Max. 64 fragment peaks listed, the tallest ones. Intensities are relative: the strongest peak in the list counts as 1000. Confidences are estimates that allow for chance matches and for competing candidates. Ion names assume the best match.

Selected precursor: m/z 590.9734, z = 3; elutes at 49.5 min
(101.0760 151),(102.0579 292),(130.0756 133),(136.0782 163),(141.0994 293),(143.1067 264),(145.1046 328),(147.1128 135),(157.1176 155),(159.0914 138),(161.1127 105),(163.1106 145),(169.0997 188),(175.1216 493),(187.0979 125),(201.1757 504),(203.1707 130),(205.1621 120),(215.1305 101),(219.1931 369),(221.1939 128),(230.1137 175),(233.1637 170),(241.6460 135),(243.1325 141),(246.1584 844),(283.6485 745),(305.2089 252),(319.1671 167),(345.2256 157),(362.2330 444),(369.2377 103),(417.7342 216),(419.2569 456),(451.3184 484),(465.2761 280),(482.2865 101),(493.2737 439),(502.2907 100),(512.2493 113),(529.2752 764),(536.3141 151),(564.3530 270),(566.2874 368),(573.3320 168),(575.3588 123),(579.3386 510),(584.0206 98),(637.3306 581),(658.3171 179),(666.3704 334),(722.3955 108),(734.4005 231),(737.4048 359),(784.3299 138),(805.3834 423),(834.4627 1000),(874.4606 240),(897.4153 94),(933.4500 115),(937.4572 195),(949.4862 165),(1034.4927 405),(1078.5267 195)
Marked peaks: y(1) = 175.1216, y(3) = 345.2256, y(4) = 482.2865, y(4)^2+ = 241.6460, y(5) = 579.3386, y(6) = 666.3704, y(7) = 737.4048, y(8) = 834.4627, y(8)^2+ = 417.7342, y(9) = 949.4862, y(10) = 1078.5267, b(1) = 362.2330, b(6) = 937.4572
Rank 1: (itraq8)-GM(ox)AIEDPASPHGIR (99%)
Modified residues: an iTRAQ 8-plex tag on the N-terminus and oxidation on M2
Chemical formula: C68[13C]7H123N22[15N]O24S
Theoretical neutral mass: 1769.9037 Da
Error: -3.0 ppm
Share of listed intensity explained: 25%
From protein: Lipoxygenase (Lalb_Chr22g0351931, A0A6A4NE44)
Location: 611-624
Neutral mass: 1769.898 Da
Residues whose order the peaks leave open: M2-I4, G12-I13

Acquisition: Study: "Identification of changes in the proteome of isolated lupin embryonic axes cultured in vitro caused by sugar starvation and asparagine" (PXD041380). Species in the dataset: Lupinus albus and Lupinus mutabilis. The study asks how sugar starvation and asparagine feeding change the proteome of lupin embryonic axes, with a focus on lipid breakdown, peroxisomes and autophagy. Embryonic axes of white lupin and Andean lupin were isolated from imbibed seeds and cultured for 96 h in the dark on Heller medium with or without 60 mM sucrose, each with or without 35 mM asparagine. Proteins were compared by multiplexed iTRAQ labelling in three independent experiments. Proteolysis was carried out with trypsin. MS used: Q Exactive.